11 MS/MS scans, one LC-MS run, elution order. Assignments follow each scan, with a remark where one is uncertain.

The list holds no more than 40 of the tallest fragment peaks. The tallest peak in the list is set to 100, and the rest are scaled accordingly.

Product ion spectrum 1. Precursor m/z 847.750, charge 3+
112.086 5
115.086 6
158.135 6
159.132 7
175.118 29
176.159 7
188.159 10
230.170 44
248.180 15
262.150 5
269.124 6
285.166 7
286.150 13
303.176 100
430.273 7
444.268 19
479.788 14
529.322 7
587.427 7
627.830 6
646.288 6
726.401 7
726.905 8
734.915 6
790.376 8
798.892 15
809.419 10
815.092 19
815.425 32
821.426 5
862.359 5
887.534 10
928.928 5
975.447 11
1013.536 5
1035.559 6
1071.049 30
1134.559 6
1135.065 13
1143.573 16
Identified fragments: 112.09 is imm(R-NH3), 175.12 is y1, 230.17 is intact tag, 285.17 is y2-H2O, 286.15 is y2-NH3, 303.18 is y2, 444.27 is b4^2, 479.79 is b5^2, 529.32 is b6^2, 587.43 is b1, 646.29 is y5, 734.92 is b10-H3PO4^2, 815.09 is parent-H3PO4^3, 815.43 is parent-H3PO4^3 iso1, 862.36 is y7, 887.53 is b4, 928.93 is y17-H3PO4^2, 975.45 is y8, 1013.54 is b15-H3PO4^2, 1071.05 is b16-H3PO4^2
Match: [TMT6plex]-K[TMT6plex]GNEAVAS[Phospho]RDLSENNDQR, 0.99
Modified residues: a TMT 6/10/11-plex tag on the N-terminus, a TMT 6/10/11-plex tag on K1 and phosphorylation on S8
Share of listed intensity explained: 69%
Precursor neutral mass: 2540.228 Da

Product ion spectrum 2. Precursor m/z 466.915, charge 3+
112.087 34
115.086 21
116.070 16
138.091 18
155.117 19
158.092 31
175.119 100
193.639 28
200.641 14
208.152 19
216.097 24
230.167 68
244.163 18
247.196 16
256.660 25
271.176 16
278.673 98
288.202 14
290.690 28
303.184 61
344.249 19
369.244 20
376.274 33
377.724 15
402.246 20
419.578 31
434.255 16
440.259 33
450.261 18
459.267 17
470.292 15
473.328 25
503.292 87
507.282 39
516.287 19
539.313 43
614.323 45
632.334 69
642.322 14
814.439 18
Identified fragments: 112.09 is imm(R-NH3), 158.09 is y1-NH3, 175.12 is y1, 193.64 is b1^2, 216.10 is internal TN, 230.17 is intact tag, 244.16 is b2^2, 271.18 is y2-NH3, 278.67 is b3-H3PO4^2, 288.20 is y2, 402.25 is y3, 434.26 is parent-H3PO4^3, 450.26 is b6-H3PO4^2, 470.29 is b2-NH3, 503.29 is y4, 507.28 is b7-H3PO4^2, 614.32 is y5-H2O, 632.33 is y5, 814.44 is y7-H3PO4
Match: [TMT6plex]-RTS[Phospho]IETNIR, 0.95
Modified residues: a TMT 6/10/11-plex tag on the N-terminus and phosphorylation on S3
Share of listed intensity explained: 60%
Precursor neutral mass: 1397.723 Da

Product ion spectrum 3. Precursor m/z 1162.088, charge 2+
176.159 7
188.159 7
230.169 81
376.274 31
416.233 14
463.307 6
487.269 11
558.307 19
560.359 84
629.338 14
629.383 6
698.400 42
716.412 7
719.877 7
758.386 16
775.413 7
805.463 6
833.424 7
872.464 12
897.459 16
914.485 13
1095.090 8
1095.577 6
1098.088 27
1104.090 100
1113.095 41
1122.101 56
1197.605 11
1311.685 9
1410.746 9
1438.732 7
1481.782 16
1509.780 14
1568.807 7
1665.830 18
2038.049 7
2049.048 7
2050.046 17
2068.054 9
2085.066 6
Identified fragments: 230.17 is intact tag, 376.27 is y1, 416.23 is b2, 463.31 is y2, 487.27 is b3, 558.31 is b4, 560.36 is y3, 629.34 is b5, 629.38 is y4-H3PO4, 716.41 is y5-H3PO4, 719.88 is b13^2, 758.39 is b6, 833.42 is b16-H3PO4^2, 897.46 is b7-NH3, 914.49 is b7, 1113.10 is parent-H3PO4^2, 1197.61 is b10, 1410.75 is a13, 1438.73 is b13, 1481.78 is a14, 1509.78 is b14, 1665.83 is b16-H3PO4
Match: [TMT6plex]-GEAAAERPGEAAVASS[Phospho]PSK[TMT6plex], 0.95
Modified residues: a TMT 6/10/11-plex tag on the N-terminus, phosphorylation on S16 and a TMT 6/10/11-plex tag on K19
Share of listed intensity explained: 57%
Precursor neutral mass: 2322.161 Da

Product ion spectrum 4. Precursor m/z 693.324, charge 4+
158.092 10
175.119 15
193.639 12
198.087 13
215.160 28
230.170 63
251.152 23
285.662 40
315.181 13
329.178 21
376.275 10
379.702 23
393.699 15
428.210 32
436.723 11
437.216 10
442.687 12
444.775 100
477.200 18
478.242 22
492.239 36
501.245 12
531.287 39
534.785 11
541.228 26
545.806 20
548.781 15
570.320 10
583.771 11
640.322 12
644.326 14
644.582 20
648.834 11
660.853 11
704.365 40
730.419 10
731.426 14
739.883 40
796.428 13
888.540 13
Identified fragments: 158.09 is y1-NH3, 175.12 is y1, 193.64 is b1^2, 230.17 is intact tag, 251.15 is b2^2, 285.66 is b3-H3PO4^2, 329.18 is b4-H3PO4^2, 393.70 is b5-H3PO4^2, 442.69 is b5^2, 444.78 is y6^2, 477.20 is b6-H3PO4^2, 531.29 is y5, 541.23 is b7-H3PO4^2, 545.81 is y8^2, 570.32 is b3-H3PO4, 660.85 is y10^2, 704.37 is y11^2, 739.88 is y12^2, 796.43 is y13^2, 888.54 is y6
Match: [TMT6plex]-RDS[Phospho]SES[Phospho]QLASTESDK[TMT6plex]PTTGR, 0.90; alternatively [TMT6plex]-RDSS[Phospho]ES[Phospho]QLASTESDK[TMT6plex]PTTGR, 0.05
Too few site-determining ions to place the modification firmly.
Modified residues: a TMT 6/10/11-plex tag on the N-terminus, phosphorylation on S3, phosphorylation on S6 and a TMT 6/10/11-plex tag on K15
Share of listed intensity explained: 62%
Precursor neutral mass: 2769.267 Da

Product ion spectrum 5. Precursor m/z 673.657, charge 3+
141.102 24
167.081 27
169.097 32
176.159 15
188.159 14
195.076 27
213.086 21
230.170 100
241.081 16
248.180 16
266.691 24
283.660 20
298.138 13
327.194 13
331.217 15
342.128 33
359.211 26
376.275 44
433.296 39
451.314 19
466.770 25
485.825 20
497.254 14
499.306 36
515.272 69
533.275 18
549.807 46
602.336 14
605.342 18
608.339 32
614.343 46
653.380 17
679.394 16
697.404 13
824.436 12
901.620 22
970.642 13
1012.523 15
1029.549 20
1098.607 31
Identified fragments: 230.17 is intact tag, 266.69 is y2^2, 331.22 is a1, 359.21 is b1, 376.28 is y1, 466.77 is y6^2, 515.27 is b3-H3PO4, 549.81 is y8-H3PO4^2, 1098.61 is y8-H3PO4
Match: [TMT6plex]-ESS[Phospho]PIPS[Phospho]PTSDRK[TMT6plex], 0.75; alternatively [TMT6plex]-ES[Phospho]SPIPS[Phospho]PTSDRK[TMT6plex], 0.20
Too few site-determining ions to place the modification firmly.
Precursor neutral mass: 2017.949 Da

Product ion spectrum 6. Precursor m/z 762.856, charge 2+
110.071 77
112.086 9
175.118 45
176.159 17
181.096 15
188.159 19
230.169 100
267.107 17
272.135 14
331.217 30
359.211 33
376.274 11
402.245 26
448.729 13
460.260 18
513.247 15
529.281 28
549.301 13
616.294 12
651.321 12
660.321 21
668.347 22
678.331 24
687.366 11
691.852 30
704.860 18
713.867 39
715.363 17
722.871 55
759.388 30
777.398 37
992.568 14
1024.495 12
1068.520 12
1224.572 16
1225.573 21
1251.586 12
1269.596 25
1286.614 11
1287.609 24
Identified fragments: 110.07 is imm(H), 112.09 is imm(R-NH3), 175.12 is y1, 230.17 is intact tag, 267.11 is internal HE, 272.14 is y2-NH3, 331.22 is a1, 359.21 is b1, 402.25 is y3, 448.73 is b6-H3PO4^2, 460.26 is b2, 513.25 is b7-H3PO4^2, 529.28 is b3-H3PO4, 651.32 is y5-NH3, 660.32 is b4-H3PO4, 668.35 is y5, 713.87 is parent-H3PO4^2, 759.39 is b5-H3PO4, 1068.52 is y9-H3PO4
Match: [TMT6plex]-ETS[Phospho]MVHELNR, 0.98
Modified residues: a TMT 6/10/11-plex tag on the N-terminus and phosphorylation on S3
Share of listed intensity explained: 57%
Precursor neutral mass: 1523.697 Da

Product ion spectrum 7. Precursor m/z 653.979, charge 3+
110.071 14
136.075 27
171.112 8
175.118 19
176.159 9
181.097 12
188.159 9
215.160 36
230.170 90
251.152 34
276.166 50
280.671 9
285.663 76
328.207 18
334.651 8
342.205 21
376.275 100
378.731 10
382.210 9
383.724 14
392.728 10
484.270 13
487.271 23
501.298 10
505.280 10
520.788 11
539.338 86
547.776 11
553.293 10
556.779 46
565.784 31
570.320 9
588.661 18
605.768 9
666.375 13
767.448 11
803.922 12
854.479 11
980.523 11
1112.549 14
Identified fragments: 136.08 is imm(Y), 230.17 is intact tag, 251.15 is b2^2, 285.66 is b3-H3PO4^2, 334.65 is b3^2, 342.21 is b4-H3PO4^2, 376.28 is y1, 392.73 is b5-H3PO4^2, 484.27 is b2-NH3, 501.30 is b2, 539.34 is y2, 570.32 is b3-H3PO4, 605.77 is b9-H3PO4^2, 767.45 is y4, 854.48 is y5, 980.52 is y7-H3PO4
Match: [TMT6plex]-RDS[Phospho]LTGS[Phospho]SDLYK[TMT6plex], 0.80; alternatively [TMT6plex]-RDS[Phospho]LTGSS[Phospho]DLYK[TMT6plex], 0.10
Too few site-determining ions to place the modification firmly.
Precursor neutral mass: 1958.915 Da

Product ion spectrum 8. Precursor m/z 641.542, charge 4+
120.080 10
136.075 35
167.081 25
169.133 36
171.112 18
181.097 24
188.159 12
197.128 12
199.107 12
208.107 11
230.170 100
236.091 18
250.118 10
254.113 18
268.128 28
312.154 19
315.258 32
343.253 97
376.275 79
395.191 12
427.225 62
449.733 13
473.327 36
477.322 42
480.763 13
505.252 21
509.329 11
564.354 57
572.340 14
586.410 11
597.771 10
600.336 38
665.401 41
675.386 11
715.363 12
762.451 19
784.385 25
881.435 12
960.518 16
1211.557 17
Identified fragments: 169.13 is internal PV-CO, 171.11 is internal PT-CO, 181.10 is internal PT-H2O, 197.13 is internal PV, 199.11 is internal PT, 230.17 is intact tag, 312.15 is internal DPV, 315.26 is a1, 343.25 is b1, 376.28 is y1, 477.32 is y2, 480.76 is y7-H3PO4^2, 564.35 is y3, 572.34 is a3, 600.34 is b3, 665.40 is y4, 715.36 is b4, 762.45 is y5, 784.39 is b5-H3PO4, 881.44 is b6-H3PO4, 960.52 is y7-H3PO4, 1211.56 is b9-H3PO4
Match: [TMT6plex]-IPC[Carbamidomethyl]DS[Phospho]PQSDPVDT[Phospho]PTSTK[TMT6plex], 0.98
Modified residues: a TMT 6/10/11-plex tag on the N-terminus, carbamidomethylation on C3, phosphorylation on S5, phosphorylation on T13 and a TMT 6/10/11-plex tag on K18
Share of listed intensity explained: 67%
Precursor neutral mass: 2562.139 Da

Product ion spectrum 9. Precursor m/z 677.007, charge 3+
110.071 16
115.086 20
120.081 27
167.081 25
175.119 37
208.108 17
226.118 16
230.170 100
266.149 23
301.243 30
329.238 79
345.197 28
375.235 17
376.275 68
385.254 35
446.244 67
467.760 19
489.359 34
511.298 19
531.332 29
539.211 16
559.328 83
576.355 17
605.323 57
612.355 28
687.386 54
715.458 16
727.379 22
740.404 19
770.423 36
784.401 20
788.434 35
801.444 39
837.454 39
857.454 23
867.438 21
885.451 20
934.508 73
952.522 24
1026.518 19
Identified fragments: 175.12 is y1, 230.17 is intact tag, 345.20 is b1, 375.24 is y3, 446.24 is b2, 531.33 is a3, 559.33 is b3, 605.32 is y5, 687.39 is b4, 770.42 is b5-H2O, 788.43 is b5, 801.44 is y7
Match: [TMT6plex]-DTLQTVSSS[Phospho]PVTEISR, 0.50; alternatively [TMT6plex]-DTLQTVS[Phospho]SSPVTEISR, 0.35; alternatively [TMT6plex]-DTLQTVSS[Phospho]SPVTEISR, 0.10
Too few site-determining ions to place the modification firmly.
Precursor neutral mass: 2027.999 Da

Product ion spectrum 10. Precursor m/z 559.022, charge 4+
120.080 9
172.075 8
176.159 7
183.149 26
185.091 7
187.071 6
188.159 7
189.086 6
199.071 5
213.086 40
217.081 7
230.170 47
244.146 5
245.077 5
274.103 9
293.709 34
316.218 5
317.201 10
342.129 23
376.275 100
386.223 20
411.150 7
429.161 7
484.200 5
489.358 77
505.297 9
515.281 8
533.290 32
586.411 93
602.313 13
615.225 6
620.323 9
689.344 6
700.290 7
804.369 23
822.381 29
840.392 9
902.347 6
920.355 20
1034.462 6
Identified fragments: 120.08 is imm(F), 185.09 is internal DP-CO, 187.07 is internal EG, 189.09 is internal ES-CO, 199.07 is internal ES-H2O, 213.09 is internal DP, 217.08 is internal ES, 230.17 is intact tag, 245.08 is internal DE, 274.10 is internal SEG, 293.71 is y3^2, 317.20 is b1, 342.13 is internal PDE, 376.28 is y1, 386.22 is b2-H3PO4, 429.16 is internal PDES, 484.20 is b2, 489.36 is y2, 533.29 is b3-H3PO4, 586.41 is y3, 615.23 is internal PDESEG, 620.32 is b4-H3PO4, 700.29 is b4-H2O, 822.38 is b6-H3PO4, 902.35 is b6-H2O, 920.36 is b6, 1034.46 is b8-H3PO4
Match: [TMT6plex]-SS[Phospho]FSSDPDESEGIPLK[TMT6plex], 0.90; alternatively [TMT6plex]-S[Phospho]SFSSDPDESEGIPLK[TMT6plex], 0.05
Too few site-determining ions to place the modification firmly.
Modified residues: a TMT 6/10/11-plex tag on the N-terminus, phosphorylation on S2 and a TMT 6/10/11-plex tag on K16
Share of listed intensity explained: 83%
Precursor neutral mass: 2232.059 Da

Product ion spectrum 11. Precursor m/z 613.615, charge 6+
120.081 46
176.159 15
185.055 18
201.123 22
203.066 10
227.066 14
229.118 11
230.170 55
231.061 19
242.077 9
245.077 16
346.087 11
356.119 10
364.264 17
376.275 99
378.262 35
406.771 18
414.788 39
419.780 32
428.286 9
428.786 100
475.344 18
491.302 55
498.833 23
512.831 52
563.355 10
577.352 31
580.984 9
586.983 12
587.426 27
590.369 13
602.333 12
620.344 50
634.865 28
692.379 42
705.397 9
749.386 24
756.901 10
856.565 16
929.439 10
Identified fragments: 120.08 is imm(F), 201.12 is internal DI-CO, 203.07 is internal DD-CO, 227.07 is internal ED-H2O, 229.12 is internal DI, 230.17 is intact tag, 231.06 is internal DD, 245.08 is internal ED, 346.09 is internal DDD, 376.28 is y1, 378.26 is b3^2, 419.78 is b4-H2O^2, 428.79 is b4^2, 491.30 is y2, 512.83 is b6^2, 577.35 is b7^2, 587.43 is b1, 602.33 is y3-H2O, 620.34 is y3, 634.87 is b8^2, 692.38 is b9^2, 749.39 is y4, 756.90 is b10^2, 856.57 is b4, 929.44 is b13^2
Match: [TMT6plex]-K[TMT6plex]PATPAEDDEDDDIDLFGS[Phospho]DNEEEDK[TMT6plex], 0.99
Modified residues: a TMT 6/10/11-plex tag on the N-terminus, a TMT 6/10/11-plex tag on K1, phosphorylation on S19 and a TMT 6/10/11-plex tag on K26
Share of listed intensity explained: 78%
Precursor neutral mass: 3675.646 Da

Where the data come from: Organism of origin: Homo sapiens. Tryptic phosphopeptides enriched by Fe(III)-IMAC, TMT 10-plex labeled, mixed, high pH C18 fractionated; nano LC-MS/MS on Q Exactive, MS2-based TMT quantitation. Experimental condition: material: biliary tract cancer cells; strain: KKU-055; time: 30 min; extract: Fe(III)-IMAC phosphopeptide enrichment. The peptides result from digestion with trypsin. Which instrument? Q Exactive.